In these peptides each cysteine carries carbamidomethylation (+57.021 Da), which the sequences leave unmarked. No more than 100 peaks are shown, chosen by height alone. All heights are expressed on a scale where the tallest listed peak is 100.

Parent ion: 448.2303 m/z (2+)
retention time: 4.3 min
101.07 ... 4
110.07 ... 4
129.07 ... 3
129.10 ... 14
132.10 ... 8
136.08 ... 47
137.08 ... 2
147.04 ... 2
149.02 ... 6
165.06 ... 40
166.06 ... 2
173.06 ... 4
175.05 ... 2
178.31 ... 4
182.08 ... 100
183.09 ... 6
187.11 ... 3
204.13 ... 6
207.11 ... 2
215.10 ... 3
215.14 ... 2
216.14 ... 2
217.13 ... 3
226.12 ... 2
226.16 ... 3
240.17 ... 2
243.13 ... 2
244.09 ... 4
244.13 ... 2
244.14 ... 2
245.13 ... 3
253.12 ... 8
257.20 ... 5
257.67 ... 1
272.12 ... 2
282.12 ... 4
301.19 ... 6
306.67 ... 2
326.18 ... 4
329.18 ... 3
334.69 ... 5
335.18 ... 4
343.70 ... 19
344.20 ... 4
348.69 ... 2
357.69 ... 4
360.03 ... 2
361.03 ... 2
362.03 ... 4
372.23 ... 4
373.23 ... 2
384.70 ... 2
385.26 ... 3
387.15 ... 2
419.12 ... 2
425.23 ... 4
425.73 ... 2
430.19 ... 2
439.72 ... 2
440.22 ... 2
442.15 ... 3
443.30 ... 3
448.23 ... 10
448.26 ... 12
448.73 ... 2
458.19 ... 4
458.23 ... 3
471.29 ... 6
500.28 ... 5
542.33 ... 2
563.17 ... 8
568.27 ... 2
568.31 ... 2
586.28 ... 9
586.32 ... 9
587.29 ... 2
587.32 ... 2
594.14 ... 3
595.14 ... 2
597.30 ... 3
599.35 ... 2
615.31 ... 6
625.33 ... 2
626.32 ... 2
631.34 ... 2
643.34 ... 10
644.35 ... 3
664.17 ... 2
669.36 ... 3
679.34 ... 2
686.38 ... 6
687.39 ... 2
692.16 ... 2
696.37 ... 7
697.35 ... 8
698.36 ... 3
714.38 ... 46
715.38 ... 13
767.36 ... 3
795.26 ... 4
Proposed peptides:
1. KKDVDGAY, 0.99
Modified residues: none | Theoretical neutral mass: 894.4447 Da | Precursor error: +1.5 ppm | Matched intensity: 57% | Backbone bonds with an ion: 7 of 7 | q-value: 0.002 | Organism: Homo sapiens | Order not shown by the fragments: none
Labelled peaks: 101.07 (internal GA-CO), 129.07 (internal GA), 136.08 (immonium Y), 137.08 (immonium Y 13C), 173.06 (internal DG), 182.08 (y_1+), 183.09 (y_1+ 13C), 187.11 (internal DV-CO), 215.10 (internal DV), 240.17 (b_2-NH3+), 244.09 (internal DGA), 244.13 (internal KD), 253.12 (y_2+), 257.20 (b_2+), 272.12 (internal VDG), 348.69 (b_7-H2O++), 357.69 (b_7++), 372.23 (b_3+), 373.23 (b_3+ 13C), 387.15 (internal DVDG), 439.72 (prec-NH3++), 440.22 (prec-NH3++ 13C), 443.30 (a_4+), 448.23 (prec++), 448.73 (prec++ 13C), 458.23 (internal KDVD), 471.29 (b_4+), 568.31 (b_5-H2O+), 586.32 (b_5+), 587.32 (b_5+ 13C), 625.33 (b_6-H2O+), 626.32 (b_6-NH3+), 643.34 (b_6+), 644.35 (b_6+ 13C), 686.38 (a_7+), 687.39 (a_7+ 13C), 696.37 (b_7-H2O+), 697.35 (b_7-NH3+), 698.36 (b_7-NH3+ 13C), 714.38 (b_7+), 715.38 (b_7+ 13C), 767.36 (y_7+)

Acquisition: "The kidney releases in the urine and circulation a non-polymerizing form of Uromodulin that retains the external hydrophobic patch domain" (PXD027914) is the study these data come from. In terms of species, the sample is from Homo sapiens. Sample conditions: method: Orbitrap Fusion Lumos, chymotrypsin digest, EThcD. Enzyme: chymotrypsin. Which fragmentation method? HCD.